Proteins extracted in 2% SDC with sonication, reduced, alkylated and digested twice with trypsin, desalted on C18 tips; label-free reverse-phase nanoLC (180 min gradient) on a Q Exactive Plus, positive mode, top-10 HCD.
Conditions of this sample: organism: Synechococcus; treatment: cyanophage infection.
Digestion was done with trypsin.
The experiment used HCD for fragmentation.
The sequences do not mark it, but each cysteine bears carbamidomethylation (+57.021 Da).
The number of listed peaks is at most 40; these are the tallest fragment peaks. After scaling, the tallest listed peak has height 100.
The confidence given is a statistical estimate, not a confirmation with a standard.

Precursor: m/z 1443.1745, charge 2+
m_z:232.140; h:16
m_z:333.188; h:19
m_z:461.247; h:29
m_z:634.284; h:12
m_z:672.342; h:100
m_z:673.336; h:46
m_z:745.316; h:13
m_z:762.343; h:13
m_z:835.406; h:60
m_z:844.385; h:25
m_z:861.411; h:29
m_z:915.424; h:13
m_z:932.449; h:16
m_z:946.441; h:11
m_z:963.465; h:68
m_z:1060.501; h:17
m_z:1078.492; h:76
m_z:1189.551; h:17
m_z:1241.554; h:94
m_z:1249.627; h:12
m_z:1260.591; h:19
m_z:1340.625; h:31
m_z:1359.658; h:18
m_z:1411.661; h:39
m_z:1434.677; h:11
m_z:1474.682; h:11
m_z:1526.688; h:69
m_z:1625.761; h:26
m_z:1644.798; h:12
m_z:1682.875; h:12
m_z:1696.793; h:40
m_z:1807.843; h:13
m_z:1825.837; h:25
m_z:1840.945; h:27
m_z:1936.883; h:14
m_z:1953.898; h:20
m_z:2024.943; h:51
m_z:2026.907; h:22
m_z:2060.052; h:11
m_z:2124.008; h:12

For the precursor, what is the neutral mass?
The m/z less the proton mass (1.00728), all multiplied by 2, is 2884.334 Da.

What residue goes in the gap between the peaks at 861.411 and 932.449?
The gap amounts to 71.038; the matching residue is alanine (A) at residue mass 71.037.

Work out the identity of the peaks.
y(2)+ +GR at 232.140; y(3)+ +T at 333.188; y(5)+ +GA at 461.247; y(7)+ +PN at 672.342; y(8)+ +Y at 835.406; y(9)+ +Q at 963.465; y(10)+ +N[+0.9840] at 1078.492; y(11)+ +Y at 1241.554; y(12)+ +V at 1340.625; y(13)+ +A at 1411.661; y(14)+ +D at 1526.688; y(15)+ +V at 1625.761; y(16)+ +A at 1696.793; y(17)+ +E at 1825.837; y(18)+ +Q at 1953.898; y(19)+ +A at 2024.943; y(20)+ +V at 2124.008; b(6)+ at 634.284; b(7)+ +Q at 762.343; b(8)+ +V at 861.411; b(9)+ +A at 932.449; b(10)+ +Q at 1060.501; b(11)+ +E at 1189.551; b(12)+ +A at 1260.591; b(13)+ +V at 1359.658; b(14)+ +D at 1474.682; b(16)+ +AV at 1644.798; b(17)+ +Y at 1807.843; y(9)-NH3+ at 946.441; y(18)-NH3+ at 1936.883; b(7)-NH3+ at 745.316; b(8)-NH3+ at 844.385; b(9)-NH3+ at 915.424

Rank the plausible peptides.
LAGNYDQVAQEAVDAVYN[+0.9840]QYPNGATGR
Estimated confidence: high

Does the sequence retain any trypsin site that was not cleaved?
No site was missed.

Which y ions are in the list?
y2, y3, y5, y7, y8, y9, y10, y11, y12, y13, y14, y15, y16, y17, y18, y19 and y20.

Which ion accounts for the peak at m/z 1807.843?
Ion b(17)+ is the peak at m/z 1807.843: the first 17 residues (LAGNYDQVAQEAVDAVY), charge 1+.

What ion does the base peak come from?
Peak at m/z 672.342, assigned y(7)+: the last 7 residues (PNGATGR), charge 1+.